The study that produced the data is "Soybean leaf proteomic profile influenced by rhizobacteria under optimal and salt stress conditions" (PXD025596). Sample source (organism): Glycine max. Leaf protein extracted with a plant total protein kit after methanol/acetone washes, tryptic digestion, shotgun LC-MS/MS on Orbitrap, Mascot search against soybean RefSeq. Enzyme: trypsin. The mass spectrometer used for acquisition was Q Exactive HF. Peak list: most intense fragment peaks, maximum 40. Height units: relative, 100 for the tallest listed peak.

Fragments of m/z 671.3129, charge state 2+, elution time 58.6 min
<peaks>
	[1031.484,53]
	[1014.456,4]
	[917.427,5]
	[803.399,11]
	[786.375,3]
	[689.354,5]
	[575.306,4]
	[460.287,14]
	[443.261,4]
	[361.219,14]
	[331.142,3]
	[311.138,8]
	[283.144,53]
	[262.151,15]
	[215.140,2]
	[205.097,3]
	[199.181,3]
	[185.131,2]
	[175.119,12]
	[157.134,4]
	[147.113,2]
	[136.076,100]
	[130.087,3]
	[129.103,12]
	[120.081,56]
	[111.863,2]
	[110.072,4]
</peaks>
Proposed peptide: YFGGNNNDVVSR
How sure: 0.99
Modified residues: none
Chemical formula: C57H84N18O20
Precursor mass error: +0.2 ppm
Explained intensity: 88%
Bonds covered: 7 of 11
Precursor neutral mass: 1340.611 Da
Stretches of unproven order: Y1-F2, G3-N5, N7-D8
Annotated peaks: 175.119 -> y1, 262.151 -> y2, 361.219 -> y3, 460.287 -> y4, 689.354 -> y6, 803.399 -> y7, 1031.484 -> y10, 311.138 -> b2, 443.261 -> y4-NH3, 786.375 -> y7-NH3, 1014.456 -> y10-NH3, 283.144 -> a2, 205.097 -> int(FG), 120.081 -> F immonium, 136.076 -> Y immonium